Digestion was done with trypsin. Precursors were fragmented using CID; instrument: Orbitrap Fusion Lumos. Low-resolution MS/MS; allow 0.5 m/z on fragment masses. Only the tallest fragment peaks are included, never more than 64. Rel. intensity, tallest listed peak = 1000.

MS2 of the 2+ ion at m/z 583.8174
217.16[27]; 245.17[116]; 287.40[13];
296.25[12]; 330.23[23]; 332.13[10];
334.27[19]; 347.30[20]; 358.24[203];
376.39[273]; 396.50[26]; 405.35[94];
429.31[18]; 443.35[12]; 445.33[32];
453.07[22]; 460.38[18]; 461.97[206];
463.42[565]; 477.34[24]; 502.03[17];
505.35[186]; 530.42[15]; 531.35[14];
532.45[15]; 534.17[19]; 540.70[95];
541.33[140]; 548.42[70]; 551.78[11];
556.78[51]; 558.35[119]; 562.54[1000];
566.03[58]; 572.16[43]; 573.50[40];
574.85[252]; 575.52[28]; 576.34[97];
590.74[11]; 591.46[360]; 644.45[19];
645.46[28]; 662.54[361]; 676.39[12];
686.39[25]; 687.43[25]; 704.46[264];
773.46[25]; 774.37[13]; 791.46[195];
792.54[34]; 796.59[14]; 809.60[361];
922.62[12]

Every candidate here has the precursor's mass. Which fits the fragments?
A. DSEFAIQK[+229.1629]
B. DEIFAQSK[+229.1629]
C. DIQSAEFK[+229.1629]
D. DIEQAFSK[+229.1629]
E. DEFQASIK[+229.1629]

Answer: B

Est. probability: 99%
Assignments: y_1 = 376.39; y_2 = 463.42; y_3 = 591.46; y_4 = 662.54; y_5 = 809.60; y_5^2+ = 405.35; y_6^2+ = 461.97; b_2 = 245.17; b_3 = 358.24; b_4 = 505.35; b_5 = 576.34; b_6 = 704.46; b_7 = 791.46; y_2-18 = 445.33; y_3-18 = 573.50; y_4-17 = 645.46; b_5-18 = 558.35; b_6-18 = 686.39; b_6-17 = 687.43; b_7-18 = 773.46; a_2 = 217.16; a_3 = 330.23; a_4 = 477.34; a_5 = 548.42; precursor-18^2+ = 574.85